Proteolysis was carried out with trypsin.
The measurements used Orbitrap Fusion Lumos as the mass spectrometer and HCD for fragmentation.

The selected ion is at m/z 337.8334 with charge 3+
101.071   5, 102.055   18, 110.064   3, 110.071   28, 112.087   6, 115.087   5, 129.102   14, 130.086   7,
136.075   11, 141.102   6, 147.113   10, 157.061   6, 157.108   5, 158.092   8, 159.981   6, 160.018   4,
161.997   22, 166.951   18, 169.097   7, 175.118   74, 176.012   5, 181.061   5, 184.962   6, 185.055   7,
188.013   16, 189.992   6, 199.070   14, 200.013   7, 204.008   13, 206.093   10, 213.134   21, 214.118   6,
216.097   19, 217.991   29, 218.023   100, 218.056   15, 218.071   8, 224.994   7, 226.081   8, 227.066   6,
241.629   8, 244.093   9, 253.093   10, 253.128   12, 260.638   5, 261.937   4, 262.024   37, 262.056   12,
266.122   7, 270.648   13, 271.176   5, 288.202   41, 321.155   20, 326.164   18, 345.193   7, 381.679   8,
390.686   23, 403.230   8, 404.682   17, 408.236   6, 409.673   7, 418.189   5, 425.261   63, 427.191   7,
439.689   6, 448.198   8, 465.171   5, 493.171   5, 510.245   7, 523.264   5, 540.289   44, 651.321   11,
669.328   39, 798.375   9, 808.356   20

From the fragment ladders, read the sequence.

Precursor m/z 337.8334 at 3+ works out to 1010.478 Da neutral mass.

The y ladder begins at 19.018 (water plus a proton) and is read from the C-terminus:
y1 175.118: +156.100 = R
y2 288.202: +113.084 = L/I
y3 425.261: +137.059 = H
y4 540.289: +115.028 = D
y5 669.328: +129.039 = E
y6 798.375: +129.047 = E
Mass difference, last y ion to MH+: 213.11 = tentatively G + R, or N + V, order unknown

Reading, N- to C-terminus: <gap 213.11>EEDHLR (unresolved stretches are given as masses). Mass does not tell L from I, so L stands for either.

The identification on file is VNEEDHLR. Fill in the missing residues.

VN accounts for the 213.11 gap (calc. 213.111).
The whole peptide comes to 1010.478 Da, against 1010.478 measured.

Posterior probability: 0.99
Peak annotations:
| m/z | ion |
|---|---|
| 102.055 | imm(E) |
| 110.071 | imm(H) |
| 112.087 | imm(R-NH3) |
| 157.108 | y1-H2O |
| 158.092 | y1-NH3 |
| 175.118 | y1 |
| 213.134 | y3^2+ |
| 214.118 | b2 |
| 270.648 | y4^2+ |
| 271.176 | y2-NH3 |
| 288.202 | y2 |
| 326.164 | y5-H2O^2+ |
| 390.686 | y6-H2O^2+ |
| 408.236 | y3-NH3 |
| 425.261 | y3 |
| 448.198 | y7-NH3^2+ |
| 523.264 | y4-NH3 |
| 540.289 | y4 |
| 651.321 | y5-H2O |
| 669.328 | y5 |
| 798.375 | y6 |